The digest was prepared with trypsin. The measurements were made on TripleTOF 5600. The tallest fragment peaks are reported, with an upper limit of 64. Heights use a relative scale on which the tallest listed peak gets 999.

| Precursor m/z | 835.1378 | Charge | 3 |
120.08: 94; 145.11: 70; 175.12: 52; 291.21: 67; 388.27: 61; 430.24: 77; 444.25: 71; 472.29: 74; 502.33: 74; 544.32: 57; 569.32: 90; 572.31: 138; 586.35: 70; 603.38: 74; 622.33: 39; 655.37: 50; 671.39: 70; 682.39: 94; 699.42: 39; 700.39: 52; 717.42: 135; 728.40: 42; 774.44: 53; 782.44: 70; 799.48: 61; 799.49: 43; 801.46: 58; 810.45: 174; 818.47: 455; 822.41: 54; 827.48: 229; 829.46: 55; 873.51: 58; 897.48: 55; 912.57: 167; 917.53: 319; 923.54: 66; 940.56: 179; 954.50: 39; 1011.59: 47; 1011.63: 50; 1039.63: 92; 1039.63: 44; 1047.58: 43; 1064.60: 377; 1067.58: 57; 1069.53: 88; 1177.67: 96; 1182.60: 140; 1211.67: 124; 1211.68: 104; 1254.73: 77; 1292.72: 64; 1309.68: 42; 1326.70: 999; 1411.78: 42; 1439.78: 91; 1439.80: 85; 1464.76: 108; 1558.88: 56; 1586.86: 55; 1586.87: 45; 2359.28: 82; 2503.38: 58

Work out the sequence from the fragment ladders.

Charge 3+ and m/z 835.1378 put the neutral mass of the precursor at 2502.392 Da.

Starting from water plus a proton (19.018), the y series reads from the C-terminus:
y1 175.12: +156.10 = R
y(n) 502.33: +327.21 = an unresolved gap
y(n) 603.38: +101.05 = T
y(n) 717.42: +114.04 = N
y(n) 818.47: +101.05 = T
y(n) 917.53: +99.06 = V
y(n) 1064.60: +147.07 = F
y(n) 1177.67: +113.07 = L/I
y(n) 1464.76: +287.09 = an unresolved gap
Last y -> MH+ (whole peptide): 1038.64 = an unresolved gap

Reading from the N-terminal end, the b series starts at a proton (1.007):
b(n) 430.24: +429.23 = a gap that could be E + R, or V + W, after taking off the terminal +144.10
b(n) 586.35: +156.11 = R
b(n) 699.42: +113.07 = L/I
b(n) 827.48: +128.06 = Q
b(n) 940.56: +113.08 = L/I
b(n) 1039.63: +99.07 = V
b(n) 1211.68: +172.05 = a gap that could be D + G
b(n) 1326.70: +115.02 = D
b(n) 1439.80: +113.10 = L/I
b(n) 1586.87: +147.07 = F

These steps get as far as <gap 429.23>RLQLV<gap 172.05>DLFVTNT<gap 327.21>R, leaving the gaps open. L = Leu or Ile.

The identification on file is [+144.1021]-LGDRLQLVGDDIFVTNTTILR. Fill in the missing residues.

429.23: [+144.1021]-LGD, 429.235 by calculation
172.05: GD, 172.048 by calculation
327.21: TIL, 327.216 by calculation
Whole peptide: calculated 2502.393 Da, measured 2502.392.

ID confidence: 99%
Fragment assignments:
ion	m/z
y1 +R	175.12
y4 +TIL	502.33
y5 +T	603.38
y6 +N	717.42
y7 +T	818.47
y8 +V	917.53
y9 +F	1064.60
y10 +I	1177.67
y11 +D	1292.72
y13 +GD	1464.76
b3 +[+144.1021]-LGD	430.24
b4 +R	586.35
b5 +L	699.42
b6 +Q	827.48
b7 +L	940.56
b8 +V	1039.63
b10 +GD	1211.68
b11 +D	1326.70
b12 +I	1439.80
b13 +F	1586.87
y6-NH3	700.39
y9-NH3	1047.58
b4-NH3	569.32
b5-NH3	682.39
b6-NH3	810.45
b7-NH3	923.54
b11-NH3	1309.68
a6	799.49
a7	912.57
prec-NH3(3+)	829.46
prec	2503.38
Imm-F	120.08
cleaved tag	145.11